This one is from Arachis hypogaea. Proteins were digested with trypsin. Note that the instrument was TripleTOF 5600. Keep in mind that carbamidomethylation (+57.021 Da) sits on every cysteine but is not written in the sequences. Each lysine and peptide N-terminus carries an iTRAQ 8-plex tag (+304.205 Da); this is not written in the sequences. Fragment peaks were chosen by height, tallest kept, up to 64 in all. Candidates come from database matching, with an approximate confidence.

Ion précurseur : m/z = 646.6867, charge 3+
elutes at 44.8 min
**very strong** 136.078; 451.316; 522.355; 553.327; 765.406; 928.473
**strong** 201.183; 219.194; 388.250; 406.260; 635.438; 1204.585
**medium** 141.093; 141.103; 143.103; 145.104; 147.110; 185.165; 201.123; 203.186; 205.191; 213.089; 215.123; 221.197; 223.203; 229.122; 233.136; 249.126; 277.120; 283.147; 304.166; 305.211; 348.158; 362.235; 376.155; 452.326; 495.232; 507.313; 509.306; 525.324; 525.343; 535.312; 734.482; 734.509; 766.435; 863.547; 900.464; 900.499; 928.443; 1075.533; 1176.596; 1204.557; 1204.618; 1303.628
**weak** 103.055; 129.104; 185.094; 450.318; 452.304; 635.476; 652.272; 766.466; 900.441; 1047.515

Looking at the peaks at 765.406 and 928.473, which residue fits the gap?
Subtraction gives 163.067, which matches the residue mass of tyrosine (Y) (163.063).

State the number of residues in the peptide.
11 residues in total.

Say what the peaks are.
451.316: y1
522.355: y2
635.438: y3
734.509: y4
863.547: y5
406.260: b1
553.327: b2
765.406: b4
928.473: b5
1075.533: b6
1204.585: b7
535.312: b2-H2O
277.120: FE internal
136.078: immonium Y
305.211: intact tag

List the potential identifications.
TFPDYFEVLAK - 99%

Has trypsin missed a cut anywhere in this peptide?
Missed sites: 0.

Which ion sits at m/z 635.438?
Peak at m/z 635.438, assigned y3: the last 3 residues (LAK), charge 1+.

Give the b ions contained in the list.
b1, b2, b4, b5, b6 and b7.

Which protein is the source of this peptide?
3-phosphoshikimate 1-carboxyvinyltransferase (Ahy_A02g006334, A0A445E9D3), residues 512 to 522 (other genes whose proteins hold it: 1).